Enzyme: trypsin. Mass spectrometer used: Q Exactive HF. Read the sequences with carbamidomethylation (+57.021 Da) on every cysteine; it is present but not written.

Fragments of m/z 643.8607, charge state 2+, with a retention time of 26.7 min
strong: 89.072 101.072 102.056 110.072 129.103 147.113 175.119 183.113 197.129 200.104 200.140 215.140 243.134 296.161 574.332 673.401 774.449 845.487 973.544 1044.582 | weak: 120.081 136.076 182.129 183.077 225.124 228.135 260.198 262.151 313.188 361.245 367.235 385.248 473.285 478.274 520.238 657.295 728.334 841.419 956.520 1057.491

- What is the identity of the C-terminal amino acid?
  Arginine, R.

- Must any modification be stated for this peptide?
  The answer is no.

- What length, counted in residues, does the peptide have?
  It contains 12 residues.

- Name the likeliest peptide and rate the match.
  EIAQATVTALNR [0.99]

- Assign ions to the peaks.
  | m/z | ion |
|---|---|
| 215.14 | a2 |
| 845.49 | y8 |
| 774.45 | y7 |
| 200.10 | int AQ |
| 101.07 | Q immonium |
| 574.33 | y5 |
| 1044.58 | y10 |
| 175.12 | y1 |
| 243.13 | b2 |
| 200.14 | int LN-CO |
| 673.40 | y6 |
| 973.54 | y9 |
| 296.16 | b3-H2O |
| 102.06 | a1 |
| 473.29 | y4 |
| 313.19 | int IAQ |
| 385.25 | int VTAL |
| 478.27 | y9-H2O^2 |
| 228.14 | int LN |
| 225.12 | b2-H2O |
| 956.52 | y9-NH3 |

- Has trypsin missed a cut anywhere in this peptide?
  Missed cleavages: none.